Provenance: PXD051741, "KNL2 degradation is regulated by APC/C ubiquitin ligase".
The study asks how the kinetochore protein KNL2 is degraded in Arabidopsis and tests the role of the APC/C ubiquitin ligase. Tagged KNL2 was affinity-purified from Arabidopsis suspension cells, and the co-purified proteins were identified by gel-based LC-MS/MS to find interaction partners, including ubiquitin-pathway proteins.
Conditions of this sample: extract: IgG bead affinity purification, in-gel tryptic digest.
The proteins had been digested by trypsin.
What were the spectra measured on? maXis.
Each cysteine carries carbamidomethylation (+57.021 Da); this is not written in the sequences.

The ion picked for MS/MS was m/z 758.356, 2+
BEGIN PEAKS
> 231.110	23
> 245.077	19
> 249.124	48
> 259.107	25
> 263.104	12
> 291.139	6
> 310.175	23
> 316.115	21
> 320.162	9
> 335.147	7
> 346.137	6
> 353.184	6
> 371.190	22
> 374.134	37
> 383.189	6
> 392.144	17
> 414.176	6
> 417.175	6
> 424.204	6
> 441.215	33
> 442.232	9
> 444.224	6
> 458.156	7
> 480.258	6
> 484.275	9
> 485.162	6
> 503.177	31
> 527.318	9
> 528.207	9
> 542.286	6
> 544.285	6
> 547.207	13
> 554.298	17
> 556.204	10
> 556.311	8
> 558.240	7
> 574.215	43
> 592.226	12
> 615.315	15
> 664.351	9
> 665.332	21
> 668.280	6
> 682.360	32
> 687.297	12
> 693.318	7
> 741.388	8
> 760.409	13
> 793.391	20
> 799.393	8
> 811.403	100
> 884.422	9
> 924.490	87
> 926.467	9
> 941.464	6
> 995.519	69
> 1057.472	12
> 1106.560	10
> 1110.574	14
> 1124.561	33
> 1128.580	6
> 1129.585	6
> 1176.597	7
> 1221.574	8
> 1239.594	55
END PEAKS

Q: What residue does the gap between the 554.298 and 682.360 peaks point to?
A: Gap: 128.062 | Match: glutamine (Q) | Residue mass: 128.059

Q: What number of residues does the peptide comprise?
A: 12 residues long.

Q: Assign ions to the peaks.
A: [(310.175, "y2"), (441.215, "y3"), (554.298, "y4"), (682.360, "y5"), (811.403, "y6"), (924.490, "y7"), (995.519, "y8"), (1124.561, "y9"), (1239.594, "y10"), (392.144, "b3"), (592.226, "b5"), (665.332, "y5-17"), (793.391, "y6-18"), (1106.560, "y9-18"), (1221.574, "y10-18"), (259.107, "b2-18"), (374.134, "b3-18"), (503.177, "b4-18"), (574.215, "b5-18"), (687.297, "b6-18"), (1057.472, "b9-18"), (249.124, "a2"), (245.077, "internal-DE"), (263.104, "internal-FD"), (316.115, "internal-DEA"), (371.190, "internal-LEQ"), (484.275, "internal-LEQL")]

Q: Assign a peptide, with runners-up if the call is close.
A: EFDEALEQLMYK
Est. probability: 0.99

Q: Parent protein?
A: Protein SUPPRESSOR OF GENE SILENCING 3 (SGS3, Q9LDX1), residues 606 to 617 (not unique: other genes encoding it, 2).

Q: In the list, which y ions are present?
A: y2, y3, y4, y5, y6, y7, y8, y9 and y10.

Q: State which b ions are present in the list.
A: b3 and b5.